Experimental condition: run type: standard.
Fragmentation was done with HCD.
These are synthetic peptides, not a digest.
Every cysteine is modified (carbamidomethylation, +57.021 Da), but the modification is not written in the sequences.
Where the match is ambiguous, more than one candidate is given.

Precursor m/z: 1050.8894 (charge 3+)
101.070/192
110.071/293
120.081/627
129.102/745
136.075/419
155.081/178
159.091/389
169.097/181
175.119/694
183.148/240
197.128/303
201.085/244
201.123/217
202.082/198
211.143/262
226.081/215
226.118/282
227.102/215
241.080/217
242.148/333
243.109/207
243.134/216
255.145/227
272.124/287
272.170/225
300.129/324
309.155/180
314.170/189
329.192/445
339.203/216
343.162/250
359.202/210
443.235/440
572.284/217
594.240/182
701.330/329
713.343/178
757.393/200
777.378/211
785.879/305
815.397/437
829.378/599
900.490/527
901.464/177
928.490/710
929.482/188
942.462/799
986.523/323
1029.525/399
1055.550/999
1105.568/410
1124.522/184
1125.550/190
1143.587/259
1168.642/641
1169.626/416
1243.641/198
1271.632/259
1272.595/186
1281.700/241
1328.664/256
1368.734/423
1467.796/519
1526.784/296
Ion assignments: 101.070 -> immonium Q; 155.081 -> internal GP; 175.119 -> y(1); 201.123 -> internal SL; 242.148 -> internal QI; 243.109 -> internal NQ; 255.145 -> y(2)-17; 272.170 -> y(2); 300.129 -> internal NQG; 329.192 -> y(3); 343.162 -> internal VNE; 359.202 -> b(3); 443.235 -> y(4); 572.284 -> y(5); 701.330 -> y(6); 713.343 -> b(13)-17(2+); 777.378 -> b(14)-17(2+); 785.879 -> b(14)(2+); 815.397 -> b(7); 829.378 -> y(7); 900.490 -> a(8); 928.490 -> b(8); 942.462 -> y(8); 1029.525 -> b(9); 1055.550 -> y(9); 1125.550 -> b(10)-18; 1143.587 -> b(10); 1168.642 -> y(10); 1243.641 -> a(11); 1271.632 -> b(11); 1281.700 -> y(11); 1328.664 -> b(12); 1368.734 -> y(12); 1467.796 -> y(13)
Putative peptide: TTRVNENITNQGNQIVSLIIIQEENGPR
Match confidence: 0.99
Elemental formula: C132H224N42O47
Precursor neutral mass: 3149.646 Da